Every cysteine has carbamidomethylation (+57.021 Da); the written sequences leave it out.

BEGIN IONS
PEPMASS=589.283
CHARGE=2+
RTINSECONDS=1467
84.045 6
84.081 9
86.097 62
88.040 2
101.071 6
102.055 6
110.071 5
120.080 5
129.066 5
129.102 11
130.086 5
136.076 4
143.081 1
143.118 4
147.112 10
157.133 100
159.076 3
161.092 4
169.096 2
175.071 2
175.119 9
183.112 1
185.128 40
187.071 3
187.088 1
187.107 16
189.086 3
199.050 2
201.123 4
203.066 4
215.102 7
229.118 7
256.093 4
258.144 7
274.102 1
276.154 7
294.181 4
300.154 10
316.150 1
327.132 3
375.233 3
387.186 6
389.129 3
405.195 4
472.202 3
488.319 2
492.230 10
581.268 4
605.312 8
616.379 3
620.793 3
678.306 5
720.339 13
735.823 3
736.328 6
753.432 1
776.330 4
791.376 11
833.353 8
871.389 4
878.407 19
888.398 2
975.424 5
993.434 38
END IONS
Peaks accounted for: y1 (147.112), y2 (276.154), y3 (405.195), y4 (492.230), y5 (605.312), y6 (720.339), y7 (791.376), y8 (878.407), y9 (993.434), b2 (185.128), b3 (300.154), b4 (387.186), y1-18 (129.102), y1-17 (130.086), y2-18 (258.144), y9-18 (975.424), a2 (157.133), int SA (159.076), int DS-28 (175.071), int LS-18 (183.112), int AD (187.071), int LS (201.123), int DS (203.066), int LD (229.118), int DSA-18 (256.093), int DSA (274.102), int LDS (316.150), int DSAD (389.129), immonium E-18 (84.045), immonium K-17 (84.081), immonium L/I (86.097), immonium D (88.040), immonium E (102.055)
Shortlist: {"ALDSADLSEEK": "near certain, 99%"}
PTMs: none
Formula: C48H80N12O22
Monoisotopic mass: 1176.5510 Da
Explained intensity: 76%
Cleavages seen: 9 of 10
Source protein: Eukaryotic translation initiation factor 2D (EIF2D, P41214)
Residues: 192-202
Species: Homo sapiens
Residues the ladder does not order: A1-L2

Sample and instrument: Sample from Homo sapiens. Recorded for this sample: strain: K562; treatment: none (nuclear proteome); extract: nuclear extract, FASP digest; method: label-free, SAX fractionation; fraction: SAX pH 4. Which fragmentation method? HCD.